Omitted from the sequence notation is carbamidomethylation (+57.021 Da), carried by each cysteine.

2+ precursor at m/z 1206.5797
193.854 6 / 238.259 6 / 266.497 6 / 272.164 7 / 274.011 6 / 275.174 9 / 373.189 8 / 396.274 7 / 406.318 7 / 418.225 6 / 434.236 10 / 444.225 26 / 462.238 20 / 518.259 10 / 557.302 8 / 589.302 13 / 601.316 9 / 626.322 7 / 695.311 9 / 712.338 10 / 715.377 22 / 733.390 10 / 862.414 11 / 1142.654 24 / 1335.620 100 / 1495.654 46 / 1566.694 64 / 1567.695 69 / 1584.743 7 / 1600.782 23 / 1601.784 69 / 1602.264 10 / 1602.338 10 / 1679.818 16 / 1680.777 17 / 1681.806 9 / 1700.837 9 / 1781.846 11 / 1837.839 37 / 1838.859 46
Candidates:
- SVFGAIGTIACPSSTTCLAGGQ(deam)GAK 85%
Elemental formula: C101H166N28O36S2
Calculated monoisotopic mass: 2411.1461 Da
Precursor error: -0.5 ppm
Share of listed intensity explained: 57%
Backbone bonds with an ion: 10 of 24
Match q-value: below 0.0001
Protein's organism: Ferrimicrobium acidiphilum
Stretches of unproven order: S1-A5, G7-T8, P12-T16, C17-L18, G20-Q22, G23-K25
Peaks accounted for:
193.854 6 = n/a / 238.259 6 = n/a / 266.497 6 = n/a / 272.164 7 = int IGT / 274.011 6 = n/a / 275.174 9 = y3 / 373.189 8 = b4-H2O / 396.274 7 = n/a / 406.318 7 = n/a / 418.225 6 = n/a / 434.236 10 = n/a / 444.225 26 = b5-H2O / 462.238 20 = b5 / 518.259 10 = y6 / 557.302 8 = b6-H2O / 589.302 13 = y7 / 601.316 9 = n/a / 626.322 7 = n/a / 695.311 9 = n/a / 712.338 10 = n/a / 715.377 22 = b8-H2O / 733.390 10 = b8 / 862.414 11 = y9 / 1142.654 24 = n/a / 1335.620 100 = y14 / 1495.654 46 = y15 / 1566.694 64 = y16 / 1567.695 69 = y16 iso1 / 1584.743 7 = n/a / 1600.782 23 = n/a / 1601.784 69 = n/a / 1602.264 10 = n/a / 1602.338 10 = n/a / 1679.818 16 = n/a / 1680.777 17 = n/a / 1681.806 9 = n/a / 1700.837 9 = n/a / 1781.846 11 = n/a / 1837.839 37 = y19 / 1838.859 46 = n/a

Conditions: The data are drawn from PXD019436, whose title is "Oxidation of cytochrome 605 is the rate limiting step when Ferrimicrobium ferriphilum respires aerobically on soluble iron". The material is from Ferrimicrobium acidiphilum DSM 19497. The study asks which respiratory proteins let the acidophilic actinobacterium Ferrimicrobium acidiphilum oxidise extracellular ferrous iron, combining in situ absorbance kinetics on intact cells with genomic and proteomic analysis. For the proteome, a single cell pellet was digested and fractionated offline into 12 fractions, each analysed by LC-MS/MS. Conditions of this sample: strain: DSM 19497; material: cells. Proteolysis: trypsin. Instrument: Orbitrap Fusion (fragmentation by HCD).